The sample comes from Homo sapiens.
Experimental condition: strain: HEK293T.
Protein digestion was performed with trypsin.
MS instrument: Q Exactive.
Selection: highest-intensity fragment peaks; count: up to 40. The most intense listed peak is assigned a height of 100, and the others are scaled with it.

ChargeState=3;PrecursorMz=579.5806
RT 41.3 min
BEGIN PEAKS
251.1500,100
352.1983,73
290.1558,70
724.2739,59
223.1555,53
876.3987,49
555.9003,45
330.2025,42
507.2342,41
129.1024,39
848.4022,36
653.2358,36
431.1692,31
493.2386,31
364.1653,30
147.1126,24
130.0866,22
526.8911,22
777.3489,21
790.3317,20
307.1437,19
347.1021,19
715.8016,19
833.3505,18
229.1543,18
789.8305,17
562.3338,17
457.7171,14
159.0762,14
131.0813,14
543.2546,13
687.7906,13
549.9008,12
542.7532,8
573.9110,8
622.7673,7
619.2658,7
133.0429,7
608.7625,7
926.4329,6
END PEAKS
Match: ASGFH[Carbamidomethyl]YGVHAC[Carbamidomethyl]EGC[Carbamidomethyl]K [60%]
Peak assignments: y6 at 724.2739, b8 at 876.3987, y14^3 at 555.9003, b9^2 at 507.2342, y1-18 at 129.1024, a8 at 848.4022, y5 at 653.2358, y7^2 at 431.1692, y3 at 364.1653, y1 at 147.1126, y1-17 at 130.0866, y13^3 at 526.8911, y13^2 isotope at 790.3317, y2 at 307.1437, C[Carbamidomethyl]EG internal at 347.1021, b13^2 at 715.8016, y14^2 at 833.3505, y13^2 at 789.8305, b2 at 159.0762, a2 at 131.0813, y11^2 at 687.7906, b10^2 at 542.7532, parent-17^3 at 573.9110, b11^2 at 622.7673, imm C(cam) at 133.0429